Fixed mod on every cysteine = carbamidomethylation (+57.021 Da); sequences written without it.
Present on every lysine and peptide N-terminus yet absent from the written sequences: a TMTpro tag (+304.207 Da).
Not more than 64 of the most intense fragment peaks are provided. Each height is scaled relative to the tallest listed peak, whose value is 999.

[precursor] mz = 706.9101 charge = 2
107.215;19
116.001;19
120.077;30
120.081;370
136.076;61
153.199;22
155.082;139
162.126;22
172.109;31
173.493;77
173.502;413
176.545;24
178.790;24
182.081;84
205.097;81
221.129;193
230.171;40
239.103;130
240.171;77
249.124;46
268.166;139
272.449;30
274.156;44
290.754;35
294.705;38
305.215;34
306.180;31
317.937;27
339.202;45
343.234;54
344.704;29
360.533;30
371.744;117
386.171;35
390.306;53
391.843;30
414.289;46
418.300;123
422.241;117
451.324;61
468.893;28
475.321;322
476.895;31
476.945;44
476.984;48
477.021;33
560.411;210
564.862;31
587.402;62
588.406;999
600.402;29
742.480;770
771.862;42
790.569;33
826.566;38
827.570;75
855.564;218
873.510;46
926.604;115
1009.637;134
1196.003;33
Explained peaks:
F immonium 120.081
Y immonium 136.076
internal PG 155.082
y1 182.081
internal FG 205.097
internal TF-CO 221.129
y2 239.103
internal TF 249.124
internal GLP 268.166
intact tag 305.215
internal PGLA 339.202
y3 386.171
a1 390.306
b1 418.300
b2 475.321
a3 560.411
b3 588.406
b5 742.480
a6 827.570
b6 855.564
b7 926.604
b8-H2O 1009.637
Putative peptide: LGLPGLATFGY (near certain, 99%)
Elemental formula: C62[13C]7H106N12[15N]2O17
Precursor error: +1.5 ppm
Cleavages seen: 9 of 10
Organism: Mus musculus
Precursor neutral mass: 1411.806 Da
Residues the ladder does not order: P4-G5

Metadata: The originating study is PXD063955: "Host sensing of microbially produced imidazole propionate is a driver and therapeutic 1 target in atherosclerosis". The sample originates from Mus musculus. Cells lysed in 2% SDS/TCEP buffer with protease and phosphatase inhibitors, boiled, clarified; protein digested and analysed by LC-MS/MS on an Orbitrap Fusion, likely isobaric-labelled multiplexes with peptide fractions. Protease: trypsin. The spectra come from Orbitrap Fusion, and fragmentation was by HCD.